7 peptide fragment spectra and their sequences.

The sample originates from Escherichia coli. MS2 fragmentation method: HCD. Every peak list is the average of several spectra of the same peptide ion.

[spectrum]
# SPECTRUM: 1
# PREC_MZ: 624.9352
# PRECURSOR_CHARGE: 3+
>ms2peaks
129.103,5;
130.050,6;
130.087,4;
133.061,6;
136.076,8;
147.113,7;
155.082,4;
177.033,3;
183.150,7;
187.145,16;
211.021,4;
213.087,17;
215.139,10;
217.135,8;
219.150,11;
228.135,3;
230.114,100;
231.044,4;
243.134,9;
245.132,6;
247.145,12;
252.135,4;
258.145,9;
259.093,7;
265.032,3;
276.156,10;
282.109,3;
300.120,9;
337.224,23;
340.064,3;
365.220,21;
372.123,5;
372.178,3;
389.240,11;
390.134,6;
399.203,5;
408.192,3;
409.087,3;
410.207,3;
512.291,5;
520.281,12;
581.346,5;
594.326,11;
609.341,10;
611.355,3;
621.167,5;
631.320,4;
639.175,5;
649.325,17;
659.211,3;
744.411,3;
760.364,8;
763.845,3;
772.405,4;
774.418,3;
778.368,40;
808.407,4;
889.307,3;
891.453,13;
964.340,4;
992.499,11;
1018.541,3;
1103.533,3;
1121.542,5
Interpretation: EC[+305.0682]TLETLEEMLEK
Posterior probability: 99%
Interpreted peaks:
147.113: y1+
276.156: y2+
389.240: y3+
520.281: y4+
649.325: y5+
778.368: y6+
891.453: y7+
992.499: y8+
1121.542: y9+
639.175: b3+
129.103: y1-H2O+
130.087: y1-NH3+
258.145: y2-H2O+
760.364: y6-H2O+
1103.533: y9-H2O+
621.167: b3-H2O+
964.340: b6-H2O+
372.123: int(EEM-H2O)
372.178: int(LEE)
390.134: int(EEM)

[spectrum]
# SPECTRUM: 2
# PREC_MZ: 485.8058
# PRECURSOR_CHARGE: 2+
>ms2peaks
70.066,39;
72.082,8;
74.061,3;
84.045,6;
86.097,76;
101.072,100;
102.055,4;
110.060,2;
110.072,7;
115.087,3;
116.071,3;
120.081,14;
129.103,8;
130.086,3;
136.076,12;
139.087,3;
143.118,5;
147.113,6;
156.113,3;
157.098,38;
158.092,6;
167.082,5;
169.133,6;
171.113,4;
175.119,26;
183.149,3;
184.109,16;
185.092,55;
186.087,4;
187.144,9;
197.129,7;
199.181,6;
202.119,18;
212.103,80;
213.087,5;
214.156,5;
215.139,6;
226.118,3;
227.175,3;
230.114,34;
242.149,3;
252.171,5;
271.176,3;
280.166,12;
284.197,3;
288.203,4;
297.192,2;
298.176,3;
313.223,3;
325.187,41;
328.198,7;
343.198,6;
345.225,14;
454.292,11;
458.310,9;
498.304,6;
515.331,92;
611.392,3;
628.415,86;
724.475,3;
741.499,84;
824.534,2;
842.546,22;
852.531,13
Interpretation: [+57.0215]-ATLLGLGLR
Posterior probability: 99%
Interpreted peaks:
175.119: y1+
288.203: y2+
345.225: y3+
458.310: y4+
515.331: y5+
628.415: y6+
741.499: y7+
842.546: y8+
230.114: b2+
343.198: b3+
158.092: y1-NH3+
271.176: y2-NH3+
328.198: y3-NH3+
498.304: y5-NH3+
611.392: y6-NH3+
724.475: y7-NH3+
824.534: y8-H2O+
212.103: b2-H2O+
325.187: b3-H2O+
101.072: a1+
202.119: a2+
143.118: int(LG-CO)
171.113: int(LG)
187.144: int(TL-CO)
197.129: int(TL-H2O)
199.181: int(LL-CO)
215.139: int(TL)
227.175: int(LL)
284.197: int(LLG)
74.061: imm(T)
86.097: imm(L/I)

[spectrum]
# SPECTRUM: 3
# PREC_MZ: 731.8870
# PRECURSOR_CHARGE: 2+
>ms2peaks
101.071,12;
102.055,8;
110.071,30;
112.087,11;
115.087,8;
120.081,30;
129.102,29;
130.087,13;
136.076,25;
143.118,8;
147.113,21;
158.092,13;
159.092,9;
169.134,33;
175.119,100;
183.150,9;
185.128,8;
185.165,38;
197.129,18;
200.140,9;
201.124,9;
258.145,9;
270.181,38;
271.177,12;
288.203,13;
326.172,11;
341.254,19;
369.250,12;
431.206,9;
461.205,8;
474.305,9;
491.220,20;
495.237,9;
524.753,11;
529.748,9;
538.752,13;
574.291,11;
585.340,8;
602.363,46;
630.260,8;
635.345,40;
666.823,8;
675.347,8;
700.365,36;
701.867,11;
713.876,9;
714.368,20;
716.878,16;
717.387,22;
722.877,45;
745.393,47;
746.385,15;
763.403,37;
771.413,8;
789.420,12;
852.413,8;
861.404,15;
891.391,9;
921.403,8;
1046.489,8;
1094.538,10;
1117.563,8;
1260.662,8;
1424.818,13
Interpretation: LVGVIPEDQSVLR + a potassium ion in place of a proton (+37.956 Da) (site open)
Posterior probability: 99%
Interpreted peaks:
175.119: y1+
288.203: y2+
474.305: y4+
602.363: y5+
717.387: y6+
491.220: y8++
675.347: y12++
270.181: b3+
369.250: b4+
746.385: b7+
861.404: b8+
158.092: y1-NH3+
271.177: y2-NH3+
585.340: y5-NH3+
700.365: y6-NH3+
185.165: a2+
341.254: a4+
722.877: prec-H2O++
101.071: imm(Q)
112.087: imm(R-NH3)

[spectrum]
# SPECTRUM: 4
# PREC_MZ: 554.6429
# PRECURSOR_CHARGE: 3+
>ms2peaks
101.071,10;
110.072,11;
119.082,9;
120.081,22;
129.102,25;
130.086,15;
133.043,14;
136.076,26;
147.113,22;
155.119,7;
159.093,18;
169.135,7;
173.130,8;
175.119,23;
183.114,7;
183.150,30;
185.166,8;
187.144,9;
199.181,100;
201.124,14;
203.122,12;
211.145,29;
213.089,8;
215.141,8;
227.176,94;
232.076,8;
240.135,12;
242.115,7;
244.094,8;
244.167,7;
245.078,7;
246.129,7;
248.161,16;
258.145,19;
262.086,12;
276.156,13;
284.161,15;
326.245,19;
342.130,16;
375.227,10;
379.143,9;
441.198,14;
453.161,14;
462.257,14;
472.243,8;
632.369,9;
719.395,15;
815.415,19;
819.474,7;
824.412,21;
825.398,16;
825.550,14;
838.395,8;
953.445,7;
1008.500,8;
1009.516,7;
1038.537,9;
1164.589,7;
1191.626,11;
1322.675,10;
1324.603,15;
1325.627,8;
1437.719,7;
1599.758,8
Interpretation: ILVM[+15.9949]SNGLVSGIVDTK
Posterior probability: 90%
Interpreted peaks:
147.113: y1+
248.161: y2+
462.257: y4+
632.369: y6+
719.395: y7+
227.176: b2+
326.245: b3+
129.102: y1-H2O+
130.086: y1-NH3+
199.181: a2+
240.135: int(SGI-H2O)
258.145: int(SGI)

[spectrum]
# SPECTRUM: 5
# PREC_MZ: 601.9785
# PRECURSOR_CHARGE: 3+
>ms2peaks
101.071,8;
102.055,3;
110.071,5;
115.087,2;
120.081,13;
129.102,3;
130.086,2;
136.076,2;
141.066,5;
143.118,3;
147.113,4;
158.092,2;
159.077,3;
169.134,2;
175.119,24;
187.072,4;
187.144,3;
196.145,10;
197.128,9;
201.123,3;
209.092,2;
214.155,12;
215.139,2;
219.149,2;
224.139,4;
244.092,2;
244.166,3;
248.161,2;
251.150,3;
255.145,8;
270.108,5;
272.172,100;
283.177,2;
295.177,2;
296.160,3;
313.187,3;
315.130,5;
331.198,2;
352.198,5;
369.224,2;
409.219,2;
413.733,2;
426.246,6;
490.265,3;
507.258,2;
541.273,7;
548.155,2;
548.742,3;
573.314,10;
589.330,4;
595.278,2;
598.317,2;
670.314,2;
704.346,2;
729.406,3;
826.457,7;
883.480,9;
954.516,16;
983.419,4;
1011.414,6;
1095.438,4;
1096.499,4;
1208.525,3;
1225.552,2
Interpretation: LGYGAM[+15.9949]QLAGPGVFGPPR
Posterior probability: 99%
Interpreted peaks:
175.119: y1+
272.172: y2+
369.224: y3+
426.246: y4+
573.314: y5+
729.406: y7+
826.457: y8+
413.733: y8++
883.480: y9+
954.516: y10+
158.092: y1-NH3+
255.145: y2-NH3+
352.198: y3-NH3+
409.219: y4-NH3+
143.118: a2+
313.187: int(QLA)
101.071: imm(Q)
120.081: imm(F)
136.076: imm(Y)

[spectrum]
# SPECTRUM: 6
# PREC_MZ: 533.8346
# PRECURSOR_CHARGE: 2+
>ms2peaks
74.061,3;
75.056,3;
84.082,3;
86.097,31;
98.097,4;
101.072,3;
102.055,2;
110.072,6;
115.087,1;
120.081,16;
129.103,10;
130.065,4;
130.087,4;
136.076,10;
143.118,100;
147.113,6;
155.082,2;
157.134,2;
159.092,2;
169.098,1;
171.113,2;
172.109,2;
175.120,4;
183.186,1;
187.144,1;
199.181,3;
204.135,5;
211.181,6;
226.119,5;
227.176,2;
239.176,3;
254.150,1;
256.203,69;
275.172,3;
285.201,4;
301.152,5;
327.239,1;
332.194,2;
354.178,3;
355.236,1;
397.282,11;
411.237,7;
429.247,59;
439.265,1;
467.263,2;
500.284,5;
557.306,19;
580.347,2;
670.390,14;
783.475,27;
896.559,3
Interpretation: [+57.0215]-IILLGAPGAGK
Posterior probability: 99%
Interpreted peaks:
147.113: y1+
204.135: y2+
275.172: y3+
332.194: y4+
429.247: y5+
500.284: y6+
557.306: y7+
670.390: y8+
783.475: y9+
896.559: y10+
171.113: b1+
397.282: b3+
129.103: y1-H2O+
130.087: y1-NH3+
143.118: a1+
256.203: a2+
155.082: int(PG)
169.098: int(AP)
199.181: int(IL-CO)
226.119: int(GAP)
227.176: int(IL)
355.236: int(LLGA)
84.082: imm(K-NH3)
86.097: imm(L/I)

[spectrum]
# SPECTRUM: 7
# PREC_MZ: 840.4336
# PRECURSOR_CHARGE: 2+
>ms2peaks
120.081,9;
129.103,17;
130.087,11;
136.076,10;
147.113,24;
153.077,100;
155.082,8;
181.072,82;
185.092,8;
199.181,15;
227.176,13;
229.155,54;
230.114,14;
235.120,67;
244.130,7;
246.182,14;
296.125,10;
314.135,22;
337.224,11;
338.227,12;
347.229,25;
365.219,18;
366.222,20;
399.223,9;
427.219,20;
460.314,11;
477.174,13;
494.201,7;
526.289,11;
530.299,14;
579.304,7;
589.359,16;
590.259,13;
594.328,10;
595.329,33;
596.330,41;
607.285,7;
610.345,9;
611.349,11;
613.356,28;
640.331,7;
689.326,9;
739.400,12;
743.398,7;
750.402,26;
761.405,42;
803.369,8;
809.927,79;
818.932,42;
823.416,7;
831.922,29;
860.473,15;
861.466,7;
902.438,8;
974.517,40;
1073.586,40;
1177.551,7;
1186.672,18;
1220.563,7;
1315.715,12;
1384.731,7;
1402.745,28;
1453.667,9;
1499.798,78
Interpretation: [+43.0058]-HPSEIVNVGDEITVK
Posterior probability: 99%
Interpreted peaks:
147.113: y1+
246.182: y2+
347.229: y3+
460.314: y4+
589.359: y5+
761.405: y7+
860.473: y8+
974.517: y9+
1073.586: y10+
1186.672: y11+
1315.715: y12+
1402.745: y13+
1499.798: y14+
750.402: y14++
181.072: b1+
494.201: b4+
607.285: b5+
1220.563: b11+
129.103: y1-H2O+
130.087: y1-NH3+
229.155: y2-NH3+
743.398: y7-H2O+
1384.731: y13-H2O+
803.369: b7-NH3+
902.438: b8-NH3+
153.077: a1+
831.922: prec-NH3++
185.092: int(PS)
296.125: int(PSE-H2O)
314.135: int(PSE)
427.219: int(PSEI)
526.289: int(PSEIV)
640.331: int(PSEIVN)
861.466: y8+ iso1